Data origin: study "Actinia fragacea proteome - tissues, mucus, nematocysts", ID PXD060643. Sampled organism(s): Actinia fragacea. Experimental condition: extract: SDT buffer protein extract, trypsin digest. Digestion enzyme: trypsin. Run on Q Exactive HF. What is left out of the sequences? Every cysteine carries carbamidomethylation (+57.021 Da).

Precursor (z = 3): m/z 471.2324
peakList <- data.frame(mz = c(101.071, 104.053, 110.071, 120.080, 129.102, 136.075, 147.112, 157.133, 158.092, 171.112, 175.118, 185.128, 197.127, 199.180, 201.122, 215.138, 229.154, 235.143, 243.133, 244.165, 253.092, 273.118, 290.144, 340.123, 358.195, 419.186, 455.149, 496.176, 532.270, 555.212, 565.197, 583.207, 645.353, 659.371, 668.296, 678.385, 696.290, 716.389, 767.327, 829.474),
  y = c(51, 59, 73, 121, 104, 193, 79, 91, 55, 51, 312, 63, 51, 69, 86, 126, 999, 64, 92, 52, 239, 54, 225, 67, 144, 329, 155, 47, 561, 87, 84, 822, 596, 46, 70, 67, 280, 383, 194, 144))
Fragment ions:
  175.118 y1
  290.144 y2
  419.186 y3
  532.270 y4
  645.353 y5
  716.389 y6
  829.474 y7
  253.092 b2
  340.123 b3
  455.149 b4
  583.207 b5
  696.290 b6
  767.327 b7
  158.092 y1-17
  273.118 y2-17
  565.197 b5-18
  555.212 a5
  668.296 a6
  157.133 internal-IA-28
  185.128 internal-IA
  215.138 internal-LE-28
  243.133 internal-LE
  101.071 imm(Q)
  110.071 imm(H)
Call: DHSDQIALLEDR - near certain
Precursor error: +1.0 ppm
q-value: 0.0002
Observed mass: 1410.675 Da
Peptide ends: one end was not made by the enzyme
Order taken from the database: D1-H2